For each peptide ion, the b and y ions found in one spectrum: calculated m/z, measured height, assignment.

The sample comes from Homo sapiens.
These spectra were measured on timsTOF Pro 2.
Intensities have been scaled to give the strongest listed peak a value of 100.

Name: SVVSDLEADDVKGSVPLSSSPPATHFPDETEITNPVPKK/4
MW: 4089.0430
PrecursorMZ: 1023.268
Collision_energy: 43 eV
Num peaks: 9
783.472 53 y7
916.426 39 b9
1025.599 62 y9
1035.516 55 b21 2+
1059.547 57 y19 2+
1103.063 100 y20 2+
1190.095 38 y22 2+
1295.163 78 y24 2+
1501.738 40 b15

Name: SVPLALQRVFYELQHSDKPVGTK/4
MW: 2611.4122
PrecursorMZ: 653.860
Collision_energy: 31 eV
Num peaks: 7
484.762 63 y9 2+
548.791 16 y10 2+
629.398 52 y6
744.425 40 y7
751.386 100 y13 2+
831.457 54 y8
968.516 18 y9

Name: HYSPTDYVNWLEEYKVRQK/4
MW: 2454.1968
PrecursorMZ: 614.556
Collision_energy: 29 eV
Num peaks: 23
301.130 21 b2
388.162 32 b3
431.272 22 y3
432.680 6 b7 2+
475.775 26 y7 2+
530.341 17 y4
540.296 37 y8 2+
586.262 16 b5
596.838 34 y9 2+
658.436 14 y5
689.878 81 y10 2+
701.289 62 b6
746.899 100 y11 2+
796.433 30 y12 2+
864.352 38 b7
877.965 24 y13 2+
935.478 21 y14 2+
950.542 15 y7
963.421 31 b8
963.439 13 b15 2+
1077.464 19 b9
1079.584 18 y8
1192.668 20 y9

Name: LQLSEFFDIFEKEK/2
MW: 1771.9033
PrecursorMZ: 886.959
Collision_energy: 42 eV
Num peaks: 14
242.150 100 b2
355.234 68 b3
404.250 43 y3
442.266 34 b4
571.309 15 b5
680.361 51 y5
718.377 52 b6
793.445 48 y6
908.472 55 y7
1055.541 29 y8
1202.609 15 y9
1331.652 40 y10
1418.684 30 y11
1531.768 18 y12

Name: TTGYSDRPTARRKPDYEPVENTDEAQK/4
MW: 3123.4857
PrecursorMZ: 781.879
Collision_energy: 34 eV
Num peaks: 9
275.171 54 y2
565.770 100 y10 2+
625.246 71 b6
805.369 19 y7
881.910 61 y15 2+
934.411 51 y8
997.988 51 b17 2+
1130.532 44 y10
1422.638 73 y12

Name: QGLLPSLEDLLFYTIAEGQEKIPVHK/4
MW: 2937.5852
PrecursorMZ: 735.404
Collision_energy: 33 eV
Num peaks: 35
284.172 22 y2
299.171 31 b3
383.240 11 y3
412.255 21 b4
425.761 14 y7 2+
480.293 36 y4
509.308 7 b5
518.301 3 y9 2+
582.822 17 y10 2+
593.377 14 y5
596.340 11 b6
618.341 56 y11 2+
674.883 28 y12 2+
709.424 30 b7
721.472 7 y6
725.407 100 y13 2+
806.938 54 y14 2+
838.467 14 b8
850.515 14 y7
880.473 96 y15 2+
937.015 27 y16 2+
953.494 50 b9
978.573 6 y8
993.557 9 y17 2+
1035.595 25 y9
1051.070 14 y18 2+
1066.578 50 b10
1115.591 10 y19 2+
1164.637 6 y10
1179.662 2 b11
1235.674 6 y11
1264.176 11 y22 2+
1326.730 8 b12
1348.758 9 y12
1449.806 7 y13

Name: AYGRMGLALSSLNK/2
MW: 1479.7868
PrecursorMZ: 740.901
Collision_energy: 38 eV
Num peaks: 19
261.156 36 y2
374.240 32 y3
448.230 40 b4
461.272 40 y4
548.304 36 y5
579.271 53 b5
636.292 47 b6
661.388 67 y6
732.425 12 y7
749.376 24 b7
820.413 50 b8
902.531 3 y9
933.497 58 b9
1020.530 100 b10
1033.571 15 y10
1107.562 9 b11
1220.646 21 b12
1246.694 22 y12
1334.688 20 b13

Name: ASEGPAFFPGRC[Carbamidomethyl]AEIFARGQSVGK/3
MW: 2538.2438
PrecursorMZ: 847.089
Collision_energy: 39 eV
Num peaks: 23
303.203 45 y3
345.140 32 b4
475.264 33 y9 2+
513.230 46 b6
660.299 19 b7
739.330 63 b14 2+
807.367 41 b8
818.423 90 y15 2+
866.949 51 y16 2+
940.483 100 y17 2+
949.521 47 y9
961.441 71 b10
982.975 51 b18 2+
1014.018 87 y18 2+
1049.536 80 y19 2+
1075.516 47 b20 2+
1098.063 61 y20 2+
1119.031 47 b21 2+
1126.573 75 y21 2+
1168.566 45 b22 2+
1197.076 78 b23 2+
1262.685 35 y12
1477.653 24 b14

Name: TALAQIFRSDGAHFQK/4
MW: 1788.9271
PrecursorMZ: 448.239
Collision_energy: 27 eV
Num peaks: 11
422.240 51 y3
445.212 96 y8 2+
559.299 13 y4
596.797 6 y10 2+
616.325 95 b12 2+
630.336 72 y5
653.339 68 y11 2+
717.368 100 y12 2+
752.886 85 y13 2+
809.428 76 y14 2+
901.525 43 b8

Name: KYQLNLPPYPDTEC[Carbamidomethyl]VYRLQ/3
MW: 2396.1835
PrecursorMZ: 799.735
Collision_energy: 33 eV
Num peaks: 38
260.160 40 y2
380.721 36 b6 2+
416.262 24 y3
419.716 53 y6 2+
420.224 48 b3
429.248 44 b7 2+
477.774 45 b8 2+
533.308 4 b4
534.761 30 y8 2+
559.306 49 b9 2+
579.325 55 y4
607.832 7 b10 2+
640.801 98 y10 2+
647.351 23 b5
665.346 48 b11 2+
678.393 34 y5
715.869 53 b12 2+
722.332 35 y11 2+
760.435 70 b6
770.859 28 y12 2+
780.391 36 b13 2+
819.385 100 y13 2+
838.424 23 y6
857.488 13 b7
875.927 35 y14 2+
909.940 37 b15 2+
954.541 37 b8
967.467 37 y7
991.472 54 b16 2+
1068.514 32 y8
1069.522 40 b17 2+
1117.604 54 b9
1126.064 72 b18 2+
1183.541 28 y9
1280.594 38 y10
1329.684 22 b11
1443.657 40 y11
1559.774 40 b13

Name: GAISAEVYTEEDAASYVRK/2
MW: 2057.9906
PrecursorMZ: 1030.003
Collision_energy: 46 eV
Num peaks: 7
529.262 100 b6
909.479 60 y8
1021.484 100 b10
1265.553 27 b12
1268.612 54 y11
1431.675 55 y12
1530.743 46 y13

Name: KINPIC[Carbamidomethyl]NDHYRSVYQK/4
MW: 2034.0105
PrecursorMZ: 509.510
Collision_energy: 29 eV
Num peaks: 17
356.229 47 b3
438.235 47 y3
453.282 19 b4
478.237 26 b8 2+
540.783 42 y8 2+
566.366 25 b5
598.296 39 y9 2+
624.335 12 y5
655.318 48 y10 2+
735.333 100 y11 2+
749.865 43 b12 2+
780.436 37 y6
791.875 13 y12 2+
840.402 9 y13 2+
943.500 24 y7
1080.558 22 y8
1469.659 26 y11